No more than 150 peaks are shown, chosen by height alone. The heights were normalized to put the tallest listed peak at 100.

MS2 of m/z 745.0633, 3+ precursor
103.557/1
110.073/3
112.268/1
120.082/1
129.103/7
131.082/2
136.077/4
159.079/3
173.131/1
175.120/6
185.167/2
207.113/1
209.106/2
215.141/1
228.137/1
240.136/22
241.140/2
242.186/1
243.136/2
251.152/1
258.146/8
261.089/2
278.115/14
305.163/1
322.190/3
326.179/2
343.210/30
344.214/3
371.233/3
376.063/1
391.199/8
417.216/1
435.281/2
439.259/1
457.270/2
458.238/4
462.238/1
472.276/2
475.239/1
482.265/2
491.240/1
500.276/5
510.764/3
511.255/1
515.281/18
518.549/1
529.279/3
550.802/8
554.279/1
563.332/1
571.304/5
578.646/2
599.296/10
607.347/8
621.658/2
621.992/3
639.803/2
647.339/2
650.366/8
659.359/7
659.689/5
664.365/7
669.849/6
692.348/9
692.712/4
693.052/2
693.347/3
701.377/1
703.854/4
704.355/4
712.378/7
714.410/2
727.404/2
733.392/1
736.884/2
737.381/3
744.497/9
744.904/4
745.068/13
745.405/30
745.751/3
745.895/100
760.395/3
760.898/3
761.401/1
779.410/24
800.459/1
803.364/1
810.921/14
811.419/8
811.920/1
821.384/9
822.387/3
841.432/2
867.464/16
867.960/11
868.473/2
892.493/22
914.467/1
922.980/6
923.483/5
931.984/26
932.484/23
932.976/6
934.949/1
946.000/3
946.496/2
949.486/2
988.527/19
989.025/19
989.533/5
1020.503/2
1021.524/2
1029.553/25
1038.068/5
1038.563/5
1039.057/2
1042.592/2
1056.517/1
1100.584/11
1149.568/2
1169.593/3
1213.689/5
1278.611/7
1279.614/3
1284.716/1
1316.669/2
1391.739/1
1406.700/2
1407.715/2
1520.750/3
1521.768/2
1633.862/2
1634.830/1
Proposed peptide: GTVIEITLKEEAKEYADPAR
Estimated confidence: very high
Modifications: none
Molecular formula: C98H161N25O34
Monoisotopic mass: 2232.1638 Da
Error: +1.9 ppm
Bond coverage: 17 of 19
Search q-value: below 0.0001
Observed mass: 2232.168 Da
Annotated peaks: [(175.120, "y1"), (343.210, "y3"), (458.238, "y4"), (529.279, "y5"), (692.348, "y6"), (821.384, "y7"), (949.486, "y8"), (475.239, "y8^2"), (1020.503, "y9"), (510.764, "y9^2"), (1149.568, "y10"), (1278.611, "y11"), (639.803, "y11^2"), (1406.700, "y12"), (703.854, "y12^2"), (760.395, "y13^2"), (810.921, "y14^2"), (867.464, "y15^2"), (931.984, "y16^2"), (988.527, "y17^2"), (659.359, "y17^3"), (1038.068, "y18^2"), (159.079, "b2"), (258.146, "b3"), (371.233, "b4"), (500.276, "b5"), (714.410, "b7"), (1213.689, "b11"), (607.347, "b11^2"), (1284.716, "b12"), (946.000, "b17^2"), (326.179, "y3-17"), (511.255, "y5-18"), (803.364, "y7-18"), (922.980, "y16-18^2"), (1029.553, "y18-17^2"), (240.136, "b3-18"), (482.265, "b5-18"), (1021.524, "b19-17^2"), (131.082, "a2"), (745.068, "precursor^3"), (215.141, "int IT"), (242.186, "int LK"), (243.136, "int IE"), (457.270, "int IEIT"), (136.077, "immonium Y"), (241.140, "b3-18 isotope"), (344.214, "y3 isotope"), (659.689, "y17^3 isotope"), (693.347, "y6 isotope"), (704.355, "y12^2 isotope"), (745.405, "precursor^3 isotope"), (760.898, "y13^2 isotope"), (761.401, "y13^2 2nd isotope"), (811.419, "y14^2 isotope"), (811.920, "y14^2 2nd isotope"), (822.387, "y7 isotope"), (867.960, "y15^2 isotope"), (923.483, "y16-18^2 isotope"), (932.484, "y16^2 isotope"), (946.496, "b17^2 isotope"), (989.025, "y17^2 isotope"), (989.533, "y17^2 2nd isotope"), (1038.563, "y18^2 isotope"), (1039.057, "y18^2 2nd isotope"), (1279.614, "y11 isotope"), (1407.715, "y12 isotope")]
Probably mixed in: YNLAHIESGAIFR, charge 2, m/z 745.89; its peaks: b2 278.115, y2 322.190, b3 391.199, b4 462.238, y5 563.332, b5 599.296, y6 650.366, y7 779.410, b7 841.432, y8 892.493, b10 1056.517, b12 1316.669

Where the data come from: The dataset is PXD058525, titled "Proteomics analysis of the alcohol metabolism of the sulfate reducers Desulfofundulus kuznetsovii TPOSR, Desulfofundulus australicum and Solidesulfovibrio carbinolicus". Proteins were digested with trypsin. Fragmentation by HCD; spectra measured on Orbitrap Exploris 480.